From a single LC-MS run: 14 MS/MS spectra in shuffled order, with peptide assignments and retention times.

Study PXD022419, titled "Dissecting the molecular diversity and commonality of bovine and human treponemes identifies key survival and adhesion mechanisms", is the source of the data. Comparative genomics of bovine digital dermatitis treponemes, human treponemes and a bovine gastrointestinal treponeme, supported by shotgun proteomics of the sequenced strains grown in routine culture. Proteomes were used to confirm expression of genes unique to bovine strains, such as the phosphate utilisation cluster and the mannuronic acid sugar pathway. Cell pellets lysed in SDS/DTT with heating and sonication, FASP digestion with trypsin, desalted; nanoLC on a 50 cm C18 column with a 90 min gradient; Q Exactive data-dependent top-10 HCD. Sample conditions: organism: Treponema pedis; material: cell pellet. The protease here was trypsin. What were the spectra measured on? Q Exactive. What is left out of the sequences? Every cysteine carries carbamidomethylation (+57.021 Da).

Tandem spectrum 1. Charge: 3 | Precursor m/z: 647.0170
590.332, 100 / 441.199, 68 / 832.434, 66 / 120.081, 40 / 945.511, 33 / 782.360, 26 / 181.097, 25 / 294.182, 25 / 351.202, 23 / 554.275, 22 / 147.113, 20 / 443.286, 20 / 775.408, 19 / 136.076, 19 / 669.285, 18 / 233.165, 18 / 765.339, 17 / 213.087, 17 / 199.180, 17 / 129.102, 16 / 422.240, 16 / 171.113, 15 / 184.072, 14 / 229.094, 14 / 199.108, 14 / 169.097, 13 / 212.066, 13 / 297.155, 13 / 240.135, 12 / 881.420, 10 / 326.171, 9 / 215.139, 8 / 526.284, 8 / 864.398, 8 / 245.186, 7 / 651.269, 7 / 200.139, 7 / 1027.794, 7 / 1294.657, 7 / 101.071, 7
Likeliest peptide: NNPDLDIVLIGGQPAAGFK (prob. 99%)
Marked peaks:
147.113 → y1
294.182 → y2
351.202 → y3
422.240 → y4
590.332 → y6
775.408 → y8
832.434 → y9
945.511 → y10
229.094 → b2
669.285 → b6
782.360 → b7
881.420 → b8
129.102 → y1-H2O
212.066 → b2-NH3
651.269 → b6-H2O
765.339 → b7-NH3
864.398 → b8-NH3
169.097 → int. PA
171.113 → int. IG
213.087 → int. PD
240.135 → int. PAA
297.155 → int. QPA
326.171 → int. PDL
441.199 → int. PDLD
101.071 → immonium Q
120.081 → immonium F
Recorded at 61.3 min

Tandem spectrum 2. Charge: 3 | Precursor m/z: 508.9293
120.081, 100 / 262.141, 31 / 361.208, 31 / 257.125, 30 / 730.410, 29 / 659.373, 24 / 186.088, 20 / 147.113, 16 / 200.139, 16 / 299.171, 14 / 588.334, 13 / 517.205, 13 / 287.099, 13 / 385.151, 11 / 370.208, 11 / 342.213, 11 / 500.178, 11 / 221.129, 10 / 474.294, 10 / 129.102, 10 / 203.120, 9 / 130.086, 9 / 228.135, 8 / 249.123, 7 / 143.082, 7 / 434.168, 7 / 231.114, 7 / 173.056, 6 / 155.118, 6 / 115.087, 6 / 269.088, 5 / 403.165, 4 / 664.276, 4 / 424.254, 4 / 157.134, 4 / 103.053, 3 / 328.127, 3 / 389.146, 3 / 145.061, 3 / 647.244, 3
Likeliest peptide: DGNFTFLAANIVDK (prob. 99%)
Marked peaks:
147.113 → y1
262.141 → y2
361.208 → y3
474.294 → y4
588.334 → y5
659.373 → y6
730.410 → y7
173.056 → b2
287.099 → b3
434.168 → b4
129.102 → y1-H2O
130.086 → y1-NH3
269.088 → b3-H2O
517.205 → b5-H2O
664.276 → b6-H2O
145.061 → a2
115.087 → int. AA-CO
143.082 → int. AA
186.088 → int. AN
200.139 → int. NI-CO
221.129 → int. FT-CO
228.135 → int. NI
231.114 → int. FT-H2O
249.123 → int. FT
257.125 → int. AAN
299.171 → int. ANI
370.208 → int. LAAN
120.081 → immonium F
Recorded at 64.0 min

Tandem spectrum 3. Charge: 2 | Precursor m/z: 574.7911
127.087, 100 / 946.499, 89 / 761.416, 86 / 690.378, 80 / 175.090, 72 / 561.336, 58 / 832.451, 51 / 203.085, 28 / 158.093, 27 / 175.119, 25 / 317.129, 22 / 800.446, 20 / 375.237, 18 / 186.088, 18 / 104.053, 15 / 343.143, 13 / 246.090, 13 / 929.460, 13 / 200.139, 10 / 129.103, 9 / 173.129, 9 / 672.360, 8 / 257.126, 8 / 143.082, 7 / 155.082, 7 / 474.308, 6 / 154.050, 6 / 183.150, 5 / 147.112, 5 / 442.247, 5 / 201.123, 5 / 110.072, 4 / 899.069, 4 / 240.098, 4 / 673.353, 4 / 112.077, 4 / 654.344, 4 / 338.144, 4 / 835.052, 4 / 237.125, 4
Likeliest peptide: AMNAAESVSIR (prob. 99%)
Marked peaks:
175.119 → y1
375.237 → y3
474.308 → y4
561.336 → y5
690.378 → y6
761.416 → y7
832.451 → y8
946.499 → y9
203.085 → b2
317.129 → b3
158.093 → y1-NH3
672.360 → y6-H2O
673.353 → y6-NH3
929.460 → y9-NH3
175.090 → a2
143.082 → int. AA
173.129 → int. SI-CO
186.088 → int. NA
201.123 → int. SI
246.090 → int. MN
257.126 → int. NAA
104.053 → immonium M
Recorded at 30.6 min

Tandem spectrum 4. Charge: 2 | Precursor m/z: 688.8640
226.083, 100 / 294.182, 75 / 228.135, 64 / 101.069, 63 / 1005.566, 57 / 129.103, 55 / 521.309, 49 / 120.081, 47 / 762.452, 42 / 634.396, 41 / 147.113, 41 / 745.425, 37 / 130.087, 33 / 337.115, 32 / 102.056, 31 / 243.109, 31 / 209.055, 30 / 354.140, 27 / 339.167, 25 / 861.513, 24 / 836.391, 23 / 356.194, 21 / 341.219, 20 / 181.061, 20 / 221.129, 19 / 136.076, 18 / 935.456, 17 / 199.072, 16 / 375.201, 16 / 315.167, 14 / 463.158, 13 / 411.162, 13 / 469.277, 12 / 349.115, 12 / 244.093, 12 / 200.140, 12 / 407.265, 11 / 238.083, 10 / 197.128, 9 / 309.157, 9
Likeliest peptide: ENQGSVQINLFK (prob. 99%)
Marked peaks:
147.113 → y1
294.182 → y2
407.265 → y3
521.309 → y4
634.396 → y5
762.452 → y6
861.513 → y7
1005.566 → y9
244.093 → b2
129.103 → y1-H2O
130.087 → y1-NH3
745.425 → y6-NH3
226.083 → b2-H2O
354.140 → b3-H2O
411.162 → b4-H2O
102.056 → a1
200.140 → int. VQ-CO
228.135 → int. VQ
243.109 → int. NQ
315.167 → int. SVQ
341.219 → int. VQI
356.194 → int. QIN
375.201 → int. NLF
469.277 → int. QINL
120.081 → immonium F
Recorded at 45.9 min

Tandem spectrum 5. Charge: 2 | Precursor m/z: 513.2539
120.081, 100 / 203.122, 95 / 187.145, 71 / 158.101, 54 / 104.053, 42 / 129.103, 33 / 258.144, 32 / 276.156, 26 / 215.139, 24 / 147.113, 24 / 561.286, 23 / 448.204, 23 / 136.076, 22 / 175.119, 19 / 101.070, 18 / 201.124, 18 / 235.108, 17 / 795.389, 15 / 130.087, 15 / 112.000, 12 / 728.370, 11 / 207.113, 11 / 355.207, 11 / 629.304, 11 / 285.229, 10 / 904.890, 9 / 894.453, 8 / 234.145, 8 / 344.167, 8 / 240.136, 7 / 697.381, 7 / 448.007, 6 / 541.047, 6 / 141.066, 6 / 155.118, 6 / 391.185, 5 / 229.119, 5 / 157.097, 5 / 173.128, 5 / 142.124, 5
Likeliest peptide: MVSFLGDEK (prob. 99%)
Marked peaks:
147.113 → y1
276.156 → y2
391.185 → y3
448.204 → y4
561.286 → y5
795.389 → y7
894.453 → y8
129.103 → y1-H2O
130.087 → y1-NH3
258.144 → y2-H2O
203.122 → a2
207.113 → int. SF-CO
235.108 → int. SF
104.053 → immonium M
120.081 → immonium F
Recorded at 40.9 min

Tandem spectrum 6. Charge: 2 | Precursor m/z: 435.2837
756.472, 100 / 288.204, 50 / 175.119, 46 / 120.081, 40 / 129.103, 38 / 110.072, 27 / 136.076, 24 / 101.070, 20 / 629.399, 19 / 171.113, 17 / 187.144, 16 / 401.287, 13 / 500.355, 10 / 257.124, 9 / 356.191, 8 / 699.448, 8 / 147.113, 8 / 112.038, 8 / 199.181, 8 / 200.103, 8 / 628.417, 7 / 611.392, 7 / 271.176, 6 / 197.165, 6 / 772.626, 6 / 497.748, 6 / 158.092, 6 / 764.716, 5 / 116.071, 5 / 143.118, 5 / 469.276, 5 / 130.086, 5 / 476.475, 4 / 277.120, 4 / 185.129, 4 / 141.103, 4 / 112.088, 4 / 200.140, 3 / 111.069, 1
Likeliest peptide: IGAQVLIR (prob. 99%)
Marked peaks:
175.119 → y1
288.204 → y2
401.287 → y3
500.355 → y4
628.417 → y5
699.448 → y6
756.472 → y7
171.113 → b2
469.276 → b5
158.092 → y1-NH3
271.176 → y2-NH3
611.392 → y5-NH3
143.118 → a2
200.103 → int. AQ
257.124 → int. GAQ
356.191 → int. GAQV
101.070 → immonium Q
112.088 → immonium R-NH3
Recorded at 36.7 min

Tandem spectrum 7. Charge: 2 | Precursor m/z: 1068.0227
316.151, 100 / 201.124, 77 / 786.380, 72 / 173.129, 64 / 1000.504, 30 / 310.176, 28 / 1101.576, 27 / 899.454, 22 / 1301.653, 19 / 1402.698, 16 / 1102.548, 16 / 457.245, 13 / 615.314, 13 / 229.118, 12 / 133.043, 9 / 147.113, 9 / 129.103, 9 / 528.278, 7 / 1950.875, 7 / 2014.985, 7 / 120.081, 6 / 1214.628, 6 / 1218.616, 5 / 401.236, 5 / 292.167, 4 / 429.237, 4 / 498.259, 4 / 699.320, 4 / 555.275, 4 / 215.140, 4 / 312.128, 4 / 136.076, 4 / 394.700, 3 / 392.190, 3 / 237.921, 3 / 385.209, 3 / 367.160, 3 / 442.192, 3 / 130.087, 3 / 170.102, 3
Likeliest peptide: SIDLSGCTSLTTIGNSAFYK (prob. 99%)
Marked peaks:
147.113 → y1
310.176 → y2
457.245 → y3
528.278 → y4
615.314 → y5
786.380 → y7
899.454 → y8
1000.504 → y9
1101.576 → y10
1214.628 → y11
1301.653 → y12
1402.698 → y13
201.124 → b2
316.151 → b3
429.237 → b4
129.103 → y1-H2O
130.087 → y1-NH3
292.167 → y2-H2O
498.259 → b5-H2O
555.275 → b6-H2O
173.129 → a2
401.236 → a4
215.140 → int. LT
229.118 → int. ID
120.081 → immonium F
133.043 → immonium C(cam)
136.076 → immonium Y
Recorded at 58.6 min

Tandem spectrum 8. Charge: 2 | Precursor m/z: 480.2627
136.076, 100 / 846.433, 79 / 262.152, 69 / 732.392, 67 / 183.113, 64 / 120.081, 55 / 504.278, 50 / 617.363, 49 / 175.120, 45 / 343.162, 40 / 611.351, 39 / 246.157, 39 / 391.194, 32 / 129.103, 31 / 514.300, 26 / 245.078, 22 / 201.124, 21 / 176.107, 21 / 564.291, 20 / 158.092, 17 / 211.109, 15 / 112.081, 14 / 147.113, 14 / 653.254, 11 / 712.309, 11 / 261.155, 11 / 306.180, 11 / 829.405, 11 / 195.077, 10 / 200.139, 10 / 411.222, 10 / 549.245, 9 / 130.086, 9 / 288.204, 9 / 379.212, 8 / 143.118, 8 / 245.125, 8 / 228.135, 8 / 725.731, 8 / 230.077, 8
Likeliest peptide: INDLIESR (prob. 99%)
Marked peaks:
175.120 → y1
262.152 → y2
391.194 → y3
504.278 → y4
617.363 → y5
732.392 → y6
846.433 → y7
228.135 → b2
343.162 → b3
158.092 → y1-NH3
245.125 → y2-NH3
829.405 → y7-NH3
211.109 → b2-NH3
200.139 → a2
230.077 → int. ND
Recorded at 30.8 min

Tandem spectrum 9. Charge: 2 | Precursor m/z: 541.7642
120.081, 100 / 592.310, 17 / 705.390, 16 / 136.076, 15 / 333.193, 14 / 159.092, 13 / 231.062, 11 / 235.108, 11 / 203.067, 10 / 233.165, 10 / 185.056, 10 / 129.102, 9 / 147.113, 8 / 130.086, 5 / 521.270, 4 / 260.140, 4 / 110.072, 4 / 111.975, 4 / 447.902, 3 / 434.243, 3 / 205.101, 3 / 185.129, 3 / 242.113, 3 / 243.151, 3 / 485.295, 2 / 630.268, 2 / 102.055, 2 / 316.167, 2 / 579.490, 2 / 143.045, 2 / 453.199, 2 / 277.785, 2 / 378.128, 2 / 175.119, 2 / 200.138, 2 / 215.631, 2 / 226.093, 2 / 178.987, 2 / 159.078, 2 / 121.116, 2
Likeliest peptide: DDFLASTWK (prob. 99%)
Marked peaks:
147.113 → y1
333.193 → y2
434.243 → y3
521.270 → y4
592.310 → y5
705.390 → y6
231.062 → b2
378.128 → b3
129.102 → y1-H2O
130.086 → y1-NH3
316.167 → y2-NH3
203.067 → a2
159.078 → int. AS
185.129 → int. LA
120.081 → immonium F
159.092 → immonium W
Recorded at 51.9 min

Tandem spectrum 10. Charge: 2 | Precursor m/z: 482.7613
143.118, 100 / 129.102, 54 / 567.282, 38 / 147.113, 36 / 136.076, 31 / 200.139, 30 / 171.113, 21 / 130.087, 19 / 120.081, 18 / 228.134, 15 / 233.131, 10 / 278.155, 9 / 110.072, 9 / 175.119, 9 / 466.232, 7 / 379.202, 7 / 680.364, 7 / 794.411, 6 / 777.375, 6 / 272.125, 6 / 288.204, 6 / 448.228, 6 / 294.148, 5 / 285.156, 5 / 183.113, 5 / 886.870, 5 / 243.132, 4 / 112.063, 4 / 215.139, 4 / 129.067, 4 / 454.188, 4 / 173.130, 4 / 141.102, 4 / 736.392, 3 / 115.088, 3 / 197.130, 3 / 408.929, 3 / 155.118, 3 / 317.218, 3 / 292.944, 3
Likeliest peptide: GLNITSTMK (prob. 99%)
Marked peaks:
147.113 → y1
278.155 → y2
379.202 → y3
466.232 → y4
567.282 → y5
680.364 → y6
794.411 → y7
171.113 → b2
285.156 → b3
129.102 → y1-H2O
130.087 → y1-NH3
448.228 → y4-H2O
777.375 → y7-NH3
143.118 → a2
197.130 → int. IT-H2O
200.139 → int. LN-CO
215.139 → int. IT
228.134 → int. LN
Recorded at 32.7 min

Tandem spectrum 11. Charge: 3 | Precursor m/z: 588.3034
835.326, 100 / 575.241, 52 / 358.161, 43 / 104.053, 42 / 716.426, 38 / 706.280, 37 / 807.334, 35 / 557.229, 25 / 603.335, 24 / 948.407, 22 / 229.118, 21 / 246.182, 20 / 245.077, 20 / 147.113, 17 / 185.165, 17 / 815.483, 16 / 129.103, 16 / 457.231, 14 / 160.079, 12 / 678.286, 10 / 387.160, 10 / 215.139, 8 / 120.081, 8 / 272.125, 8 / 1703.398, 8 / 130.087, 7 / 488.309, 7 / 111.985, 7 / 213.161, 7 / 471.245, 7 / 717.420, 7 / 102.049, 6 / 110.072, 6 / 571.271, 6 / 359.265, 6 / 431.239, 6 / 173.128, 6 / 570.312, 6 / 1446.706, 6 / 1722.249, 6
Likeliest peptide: RDDSTMELVLDEIVK (prob. 99%)
Marked peaks:
147.113 → y1
246.182 → y2
359.265 → y3
488.309 → y4
603.335 → y5
716.426 → y6
815.483 → y7
387.160 → b3
575.241 → b5
706.280 → b6
835.326 → b7
948.407 → b8
129.103 → y1-H2O
130.087 → y1-NH3
557.229 → b5-H2O
678.286 → a6
807.334 → a7
185.165 → int. LV-CO
213.161 → int. LV
229.118 → int. LD
245.077 → int. DE
358.161 → int. LDE
457.231 → int. VLDE
471.245 → int. LDEI
104.053 → immonium M
Recorded at 64.4 min

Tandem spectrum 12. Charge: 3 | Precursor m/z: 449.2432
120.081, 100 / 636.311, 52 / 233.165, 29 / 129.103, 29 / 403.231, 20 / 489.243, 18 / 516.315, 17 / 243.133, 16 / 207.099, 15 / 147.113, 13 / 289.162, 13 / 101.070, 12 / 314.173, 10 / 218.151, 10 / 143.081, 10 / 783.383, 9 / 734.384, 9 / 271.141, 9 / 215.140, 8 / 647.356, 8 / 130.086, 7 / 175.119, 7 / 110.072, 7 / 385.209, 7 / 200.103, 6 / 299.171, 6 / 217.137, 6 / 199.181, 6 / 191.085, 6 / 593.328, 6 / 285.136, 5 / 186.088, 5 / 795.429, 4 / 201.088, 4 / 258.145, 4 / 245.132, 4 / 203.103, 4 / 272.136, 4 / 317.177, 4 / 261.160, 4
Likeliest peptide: LEAAQVSMLGQAK (prob. 99%)
Marked peaks:
147.113 → y1
218.151 → y2
403.231 → y4
516.315 → y5
647.356 → y6
734.384 → y7
243.133 → b2
314.173 → b3
385.209 → b4
129.103 → y1-H2O
130.086 → y1-NH3
215.140 → a2
271.141 → int. AAQ
299.171 → int. AQV
101.070 → immonium Q
Recorded at 39.4 min

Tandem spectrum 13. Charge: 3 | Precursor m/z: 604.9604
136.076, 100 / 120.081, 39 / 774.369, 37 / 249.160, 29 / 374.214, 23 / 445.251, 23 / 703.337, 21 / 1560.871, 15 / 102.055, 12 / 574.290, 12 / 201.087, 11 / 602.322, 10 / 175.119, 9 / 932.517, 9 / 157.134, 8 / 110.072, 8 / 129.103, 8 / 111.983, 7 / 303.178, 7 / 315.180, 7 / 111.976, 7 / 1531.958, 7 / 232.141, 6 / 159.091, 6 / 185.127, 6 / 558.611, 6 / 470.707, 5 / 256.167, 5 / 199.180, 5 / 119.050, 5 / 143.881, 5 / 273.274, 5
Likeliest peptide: ASCAM[Oxidation]LIYLAEEAAAGR (prob. 99%)
Marked peaks:
175.119 → y1
232.141 → y2
303.178 → y3
374.214 → y4
445.251 → y5
574.290 → y6
703.337 → y7
774.369 → y8
157.134 → int. LA-CO
185.127 → int. LA
201.087 → int. AE
102.055 → immonium E
136.076 → immonium Y
Recorded at 62.8 min

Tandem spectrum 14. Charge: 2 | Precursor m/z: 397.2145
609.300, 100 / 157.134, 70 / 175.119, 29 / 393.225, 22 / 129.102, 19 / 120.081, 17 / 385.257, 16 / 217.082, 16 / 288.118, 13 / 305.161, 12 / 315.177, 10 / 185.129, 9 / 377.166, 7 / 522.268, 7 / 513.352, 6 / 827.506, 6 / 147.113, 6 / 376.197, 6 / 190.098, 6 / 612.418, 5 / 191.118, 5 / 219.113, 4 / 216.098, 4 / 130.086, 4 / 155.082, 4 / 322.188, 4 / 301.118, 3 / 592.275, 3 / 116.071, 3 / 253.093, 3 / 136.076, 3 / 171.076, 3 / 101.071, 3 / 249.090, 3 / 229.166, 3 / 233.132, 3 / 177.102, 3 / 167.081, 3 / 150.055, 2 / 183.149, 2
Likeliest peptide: AISEAFR (prob. 99%)
Marked peaks:
175.119 → y1
322.188 → y2
393.225 → y3
522.268 → y4
609.300 → y5
185.129 → b2
305.161 → y2-NH3
376.197 → y3-NH3
592.275 → y5-NH3
157.134 → a2
191.118 → int. AF-CO
217.082 → int. SE
219.113 → int. AF
288.118 → int. SEA
120.081 → immonium F
Another precursor seems to contribute: TM[Oxidation]ISQVKPIR (3+), giving b2 249.090, y3 385.257, y4 513.352, y5 612.418, y7 827.506
Recorded at 27.6 min